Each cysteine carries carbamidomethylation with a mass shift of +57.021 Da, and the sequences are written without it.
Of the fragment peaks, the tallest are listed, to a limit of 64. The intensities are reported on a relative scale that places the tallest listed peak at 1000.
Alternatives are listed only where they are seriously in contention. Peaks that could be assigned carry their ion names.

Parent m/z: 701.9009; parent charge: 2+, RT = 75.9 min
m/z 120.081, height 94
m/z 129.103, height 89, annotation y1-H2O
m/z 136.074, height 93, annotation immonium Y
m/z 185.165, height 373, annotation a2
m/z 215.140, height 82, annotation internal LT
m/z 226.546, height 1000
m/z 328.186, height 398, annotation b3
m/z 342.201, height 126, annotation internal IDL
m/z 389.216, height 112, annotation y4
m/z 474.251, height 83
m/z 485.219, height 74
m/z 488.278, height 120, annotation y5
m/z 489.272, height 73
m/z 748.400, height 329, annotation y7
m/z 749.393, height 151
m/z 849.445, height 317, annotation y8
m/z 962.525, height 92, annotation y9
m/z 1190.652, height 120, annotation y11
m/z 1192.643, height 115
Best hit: VIDLLTPYVQGGK [0.99]
Mods: none
Matched intensity: 59%
Neutral mass: 1401.787 Da
Order not shown by the fragments: V1-I2, P7-Y8, Q10-K13

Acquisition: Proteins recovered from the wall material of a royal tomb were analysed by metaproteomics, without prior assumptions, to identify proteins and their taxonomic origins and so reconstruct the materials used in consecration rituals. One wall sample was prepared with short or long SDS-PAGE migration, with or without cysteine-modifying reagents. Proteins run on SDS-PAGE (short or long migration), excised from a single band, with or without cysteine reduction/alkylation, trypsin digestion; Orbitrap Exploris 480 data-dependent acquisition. Sample conditions: material: tomb wall material. Enzymatic digestion was performed using trypsin. Setup: Orbitrap Exploris 480, HCD.